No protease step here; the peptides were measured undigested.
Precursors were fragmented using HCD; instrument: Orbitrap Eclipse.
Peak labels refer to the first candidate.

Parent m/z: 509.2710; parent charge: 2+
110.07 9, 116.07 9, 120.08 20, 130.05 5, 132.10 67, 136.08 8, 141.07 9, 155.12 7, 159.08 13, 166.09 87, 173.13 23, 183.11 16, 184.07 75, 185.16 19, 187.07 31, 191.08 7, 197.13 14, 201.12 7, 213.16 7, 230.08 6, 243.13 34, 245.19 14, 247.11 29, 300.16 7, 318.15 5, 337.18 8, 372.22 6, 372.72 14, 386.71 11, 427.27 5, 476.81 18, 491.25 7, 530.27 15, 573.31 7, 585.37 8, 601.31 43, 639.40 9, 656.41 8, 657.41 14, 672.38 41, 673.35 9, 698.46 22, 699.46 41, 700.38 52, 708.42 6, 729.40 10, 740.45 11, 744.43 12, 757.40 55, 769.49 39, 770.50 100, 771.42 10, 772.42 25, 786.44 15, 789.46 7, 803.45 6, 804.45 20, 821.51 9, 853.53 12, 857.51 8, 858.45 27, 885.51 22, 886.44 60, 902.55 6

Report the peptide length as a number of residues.
It contains 9 residues.

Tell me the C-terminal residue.
Residue: leucine or isoleucine (L/I).

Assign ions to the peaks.
| m/z | ion |
|---|---|
| 132.10 | y1 +L |
| 530.27 | b4 |
| 601.31 | b5 +A |
| 700.38 | b6 +V |
| 757.40 | b7 +G |
| 886.44 | b8 +E |
| 243.13 | y2-18 |
| 300.16 | y3-18 |
| 573.31 | a5 |
| 672.38 | a6 |
| 729.40 | a7 |
| 858.45 | a8 |
| 120.08 | imm(F) |

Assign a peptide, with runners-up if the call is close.
RPFEAVGEL, 0.99
Likely interfering peptide: VM[+15.9949]APRTVLL, 2+, precursor 508.30. Ions: y2 245.19, b2 247.11, b3 318.15, y6 698.46, y7 769.49, b7 771.42